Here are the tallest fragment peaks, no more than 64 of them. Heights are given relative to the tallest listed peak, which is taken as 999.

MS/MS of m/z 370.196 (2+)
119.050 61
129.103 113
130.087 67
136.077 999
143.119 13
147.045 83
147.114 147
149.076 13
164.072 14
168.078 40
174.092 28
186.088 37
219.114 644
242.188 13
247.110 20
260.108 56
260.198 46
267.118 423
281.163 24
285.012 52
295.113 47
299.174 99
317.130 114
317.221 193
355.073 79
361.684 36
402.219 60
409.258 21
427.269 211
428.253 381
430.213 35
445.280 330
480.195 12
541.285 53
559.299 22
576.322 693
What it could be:
1. YMQGLK - 0.99
Mods: none
Formula: C33H54N8O9S
Matched intensity: 77%
Bond coverage: 5 of 5
Explained peaks: 147.11 -> y1, 260.20 -> y2, 317.22 -> y3, 445.28 -> y4, 576.32 -> y5, 295.11 -> b2, 480.20 -> b4, 129.10 -> y1-H2O, 130.09 -> y1-NH3, 242.19 -> y2-H2O, 427.27 -> y4-H2O, 428.25 -> y4-NH3, 559.30 -> y5-NH3, 267.12 -> a2, 361.68 -> p-NH3 2+, 186.09 -> int QG, 260.11 -> int MQ, 299.17 -> int QGL, 317.13 -> int MQG, 430.21 -> int MQGL, 136.08 -> Y immonium

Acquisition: The origin of the sample is Homo sapiens. Proteolytic enzyme: trypsin. MS/MS fragmentation: HCD.